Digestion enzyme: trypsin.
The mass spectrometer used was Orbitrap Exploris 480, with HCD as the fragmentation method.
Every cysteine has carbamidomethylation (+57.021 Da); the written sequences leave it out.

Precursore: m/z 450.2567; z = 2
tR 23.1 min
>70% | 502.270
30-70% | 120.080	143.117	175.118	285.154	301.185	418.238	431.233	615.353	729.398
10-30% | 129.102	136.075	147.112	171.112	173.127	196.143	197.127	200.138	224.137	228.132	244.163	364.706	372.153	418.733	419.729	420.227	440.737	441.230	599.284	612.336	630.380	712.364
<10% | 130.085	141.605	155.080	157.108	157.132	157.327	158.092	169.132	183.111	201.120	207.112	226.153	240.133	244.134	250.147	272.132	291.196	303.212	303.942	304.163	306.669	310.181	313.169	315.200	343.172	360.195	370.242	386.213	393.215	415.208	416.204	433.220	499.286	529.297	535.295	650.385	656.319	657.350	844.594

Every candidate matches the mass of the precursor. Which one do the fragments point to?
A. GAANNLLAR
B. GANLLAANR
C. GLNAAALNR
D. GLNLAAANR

Option: D; peptide: GLNLAAANR.

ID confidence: confident
Annotated peaks:
y5	502.270
a2	143.117
y4	431.233
y1	175.118
y7	729.398
b3	285.154
y6	615.353
b2	171.112
y7-NH3	712.364
y3	360.195
y2-NH3	272.132
y1-NH3	158.092
y3-NH3	343.172
y1-H2O	157.108